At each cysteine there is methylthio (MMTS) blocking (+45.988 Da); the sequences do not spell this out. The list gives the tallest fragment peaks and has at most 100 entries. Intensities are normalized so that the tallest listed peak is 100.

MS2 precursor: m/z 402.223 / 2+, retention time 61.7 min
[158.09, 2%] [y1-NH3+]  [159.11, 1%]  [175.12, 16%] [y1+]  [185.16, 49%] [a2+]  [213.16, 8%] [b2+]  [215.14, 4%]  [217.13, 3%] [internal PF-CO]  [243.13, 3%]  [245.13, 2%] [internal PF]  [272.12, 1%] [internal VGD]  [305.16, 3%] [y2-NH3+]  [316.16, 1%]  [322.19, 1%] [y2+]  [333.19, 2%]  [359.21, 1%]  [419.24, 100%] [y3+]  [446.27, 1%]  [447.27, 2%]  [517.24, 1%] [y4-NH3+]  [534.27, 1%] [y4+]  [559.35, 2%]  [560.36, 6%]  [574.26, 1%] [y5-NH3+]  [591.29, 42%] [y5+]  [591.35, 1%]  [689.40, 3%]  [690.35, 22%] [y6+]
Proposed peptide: IVGDPFR (confidence 0.98)
Elemental formula: C37H58N10O10; Calculated mass: 802.4337 Da; Matched intensity: 90%; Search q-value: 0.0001

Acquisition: Sample: Marchantia polymorpha. Peptides were generated by digestion with trypsin. MS/MS on Orbitrap Exploris 480, fragmentation by HCD.